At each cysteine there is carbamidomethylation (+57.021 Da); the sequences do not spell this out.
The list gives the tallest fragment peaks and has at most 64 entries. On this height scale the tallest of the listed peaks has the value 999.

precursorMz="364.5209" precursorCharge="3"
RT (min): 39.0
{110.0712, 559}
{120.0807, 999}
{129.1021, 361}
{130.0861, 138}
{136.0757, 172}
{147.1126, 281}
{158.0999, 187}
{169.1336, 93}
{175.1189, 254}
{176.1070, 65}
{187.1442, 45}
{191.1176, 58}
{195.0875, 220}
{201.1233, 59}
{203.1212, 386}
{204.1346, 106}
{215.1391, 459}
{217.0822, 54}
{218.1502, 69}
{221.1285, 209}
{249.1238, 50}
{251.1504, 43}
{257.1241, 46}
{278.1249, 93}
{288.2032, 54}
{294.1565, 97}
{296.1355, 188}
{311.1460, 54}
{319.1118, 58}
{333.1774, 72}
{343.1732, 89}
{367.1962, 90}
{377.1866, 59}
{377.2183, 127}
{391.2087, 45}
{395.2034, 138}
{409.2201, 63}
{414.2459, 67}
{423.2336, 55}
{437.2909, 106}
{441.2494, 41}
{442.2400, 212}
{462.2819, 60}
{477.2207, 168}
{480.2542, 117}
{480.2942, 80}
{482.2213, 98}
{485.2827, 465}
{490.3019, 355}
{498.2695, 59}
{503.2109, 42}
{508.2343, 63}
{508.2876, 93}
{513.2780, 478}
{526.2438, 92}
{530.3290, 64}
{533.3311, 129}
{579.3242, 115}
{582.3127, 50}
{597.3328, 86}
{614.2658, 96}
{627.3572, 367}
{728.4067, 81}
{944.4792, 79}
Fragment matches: y1+ 175.1189, y3+ 377.2183, y4+ 490.3019, y5+ 627.3572, y6+ 728.4067, y8+ 944.4792, b2+ 249.1238, a2+ 221.1285, imm(H) 110.0712, imm(F) 120.0807
Peptide candidates:
#1 FTDTHLTTR (prob. 0.99)
Modifications: none
Formula: C47H74N14O16
Calculated mass: 1090.5407 Da
Precursor error: +0.1 ppm
Explained intensity: 31%
Backbone bonds with an ion: 7 of 8
Stretches of unproven order: none

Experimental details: The sample was digested using trypsin. MS instrument: Orbitrap Exploris 480.